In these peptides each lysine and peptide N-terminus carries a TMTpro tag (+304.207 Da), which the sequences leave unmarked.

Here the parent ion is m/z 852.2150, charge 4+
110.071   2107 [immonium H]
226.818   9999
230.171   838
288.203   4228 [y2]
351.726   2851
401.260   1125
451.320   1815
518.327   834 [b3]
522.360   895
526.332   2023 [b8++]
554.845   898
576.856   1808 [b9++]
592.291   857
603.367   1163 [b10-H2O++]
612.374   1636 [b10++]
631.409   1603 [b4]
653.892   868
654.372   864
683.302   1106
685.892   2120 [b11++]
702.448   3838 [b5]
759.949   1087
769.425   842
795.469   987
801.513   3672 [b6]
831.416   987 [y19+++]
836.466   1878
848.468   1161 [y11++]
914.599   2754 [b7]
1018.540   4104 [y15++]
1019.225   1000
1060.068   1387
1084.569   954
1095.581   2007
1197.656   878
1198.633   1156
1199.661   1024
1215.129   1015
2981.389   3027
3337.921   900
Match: AAAIAVIHTAM[+15.9949]PAGDVW[+3.9949]TIDQNKDLR (prob. 0.35)
Precursor neutral mass: 3404.831 Da

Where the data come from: The protease used was trypsin. Instrument: Orbitrap Fusion Lumos.